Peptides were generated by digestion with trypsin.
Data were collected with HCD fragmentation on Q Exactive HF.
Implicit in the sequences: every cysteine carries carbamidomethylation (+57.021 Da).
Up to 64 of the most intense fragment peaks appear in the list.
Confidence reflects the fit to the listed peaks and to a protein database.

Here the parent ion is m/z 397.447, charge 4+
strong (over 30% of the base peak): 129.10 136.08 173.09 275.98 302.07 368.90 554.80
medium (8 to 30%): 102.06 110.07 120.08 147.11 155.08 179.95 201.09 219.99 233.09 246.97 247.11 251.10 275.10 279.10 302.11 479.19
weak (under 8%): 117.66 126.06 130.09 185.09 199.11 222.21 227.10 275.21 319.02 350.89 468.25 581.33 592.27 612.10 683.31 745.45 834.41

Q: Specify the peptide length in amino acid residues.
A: Its length is 13 residues.

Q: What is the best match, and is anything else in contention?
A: {"AEYDPEHDLLEKK": "99%"}

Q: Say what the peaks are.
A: 102.06 (immonium E); 110.07 (immonium H); 129.10 (y1-H2O); 130.09 (y1-NH3); 136.08 (immonium Y); 147.11 (y1); 173.09 (a2); 201.09 (b2); 275.21 (y2); 479.19 (b8²⁺); 554.80 (y9²⁺); 592.27 (b10²⁺); 745.45 (y6)

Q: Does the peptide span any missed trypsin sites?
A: Missed cleavage count: 1; located after K12.

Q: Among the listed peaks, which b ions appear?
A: b2, b8 and b10.

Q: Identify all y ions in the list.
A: y1, y2, y6 and y9.